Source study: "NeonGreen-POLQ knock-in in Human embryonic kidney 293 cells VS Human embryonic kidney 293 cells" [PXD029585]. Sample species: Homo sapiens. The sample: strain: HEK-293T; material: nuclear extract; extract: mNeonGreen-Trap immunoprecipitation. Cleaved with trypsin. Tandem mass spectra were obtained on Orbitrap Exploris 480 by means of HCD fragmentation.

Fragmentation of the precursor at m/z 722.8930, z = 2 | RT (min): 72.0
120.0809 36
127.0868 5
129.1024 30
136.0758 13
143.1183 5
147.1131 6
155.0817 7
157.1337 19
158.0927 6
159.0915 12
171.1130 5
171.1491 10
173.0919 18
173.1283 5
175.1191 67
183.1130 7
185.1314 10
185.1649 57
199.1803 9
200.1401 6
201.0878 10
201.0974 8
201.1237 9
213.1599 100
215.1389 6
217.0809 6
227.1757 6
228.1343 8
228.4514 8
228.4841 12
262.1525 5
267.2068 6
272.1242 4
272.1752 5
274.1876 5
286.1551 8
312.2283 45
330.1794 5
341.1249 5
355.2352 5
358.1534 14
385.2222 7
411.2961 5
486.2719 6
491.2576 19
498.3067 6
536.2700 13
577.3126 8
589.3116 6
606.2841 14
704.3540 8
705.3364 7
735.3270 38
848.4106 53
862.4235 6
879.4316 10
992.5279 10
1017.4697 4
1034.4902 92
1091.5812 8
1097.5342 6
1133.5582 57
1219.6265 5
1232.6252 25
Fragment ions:
y1 175.12
y2 262.15
y4 491.26
y5 606.28
y6 735.33
y7 848.41
y8 1034.49
y9 1133.56
y10 1232.63
b2 213.16
b3 312.23
b4 411.30
y1-NH3 158.09
y8-NH3 1017.47
a2 185.16
int(VW) 286.16
int(VVW) 385.22
int(LVVW) 498.31
imm W 159.09
Suggested sequence: VLVVWIEDQTSR
Confidence: 99%
Also possible: none close
Calculated monoisotopic mass: 1443.7722 Da
Matched intensity: 61%
Cleavages seen: 9 of 11
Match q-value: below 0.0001
Source protein: Tigger transposable element-derived protein 1 (TIGD1, Q96MW7)
Residues: 85-96
Order taken from the database: V1-L2, Q9-T10